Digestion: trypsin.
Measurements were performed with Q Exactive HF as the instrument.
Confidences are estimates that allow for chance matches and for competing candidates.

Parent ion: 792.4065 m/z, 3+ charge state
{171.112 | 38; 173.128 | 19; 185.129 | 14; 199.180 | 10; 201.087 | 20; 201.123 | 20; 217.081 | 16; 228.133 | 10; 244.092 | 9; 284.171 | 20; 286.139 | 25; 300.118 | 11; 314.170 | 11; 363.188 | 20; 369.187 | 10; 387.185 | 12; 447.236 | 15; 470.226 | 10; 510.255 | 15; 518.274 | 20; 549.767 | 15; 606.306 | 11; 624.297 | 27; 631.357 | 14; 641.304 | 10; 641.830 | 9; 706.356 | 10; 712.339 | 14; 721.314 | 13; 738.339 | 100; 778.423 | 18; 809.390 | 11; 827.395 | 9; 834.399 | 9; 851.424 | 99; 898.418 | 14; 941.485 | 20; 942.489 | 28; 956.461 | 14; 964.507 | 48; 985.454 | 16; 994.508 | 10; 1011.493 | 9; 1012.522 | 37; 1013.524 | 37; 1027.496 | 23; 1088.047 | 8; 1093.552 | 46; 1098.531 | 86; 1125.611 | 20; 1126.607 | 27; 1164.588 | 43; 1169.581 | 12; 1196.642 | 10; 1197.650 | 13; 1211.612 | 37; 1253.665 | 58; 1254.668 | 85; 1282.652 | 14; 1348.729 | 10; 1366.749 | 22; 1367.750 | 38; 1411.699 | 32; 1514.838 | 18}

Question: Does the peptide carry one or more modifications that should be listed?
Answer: No reportable modification.

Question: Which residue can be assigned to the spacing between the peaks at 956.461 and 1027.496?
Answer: gap=71.035; residue=alanine (A); residue mass=71.037

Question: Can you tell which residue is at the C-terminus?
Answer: Lysine (K).

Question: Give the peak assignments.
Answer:
y3 +SEK 363.188
y4 +F 510.255
y5 +N 624.297
y6 +N 738.339
y7 +I 851.424
y8 +L 964.507
y9 +E 1093.552
y10 +A 1164.588
y19++ 1088.047
b2 +LS 201.123
b7 809.390
b8 +F 956.461
b9 +A 1027.496
b10 +A 1098.531
b10++ 549.767
b11 +I 1211.612
b11++ 606.306
b12 +A 1282.652
b12++ 641.830
b13 +E 1411.699
b13++ 706.356
y6-NH3 721.314
y7-NH3 834.399
b3-H2O 369.187
a2 173.128
internal AI 185.129
internal AE 201.087
internal SE 217.081
internal IN 228.133
internal ADV 286.139
internal IAE 314.170

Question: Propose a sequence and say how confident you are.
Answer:
- LSWADVHFAAIAELINNFSEK (confidence 0.99)

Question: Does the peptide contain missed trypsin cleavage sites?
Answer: Missed cleavages: none.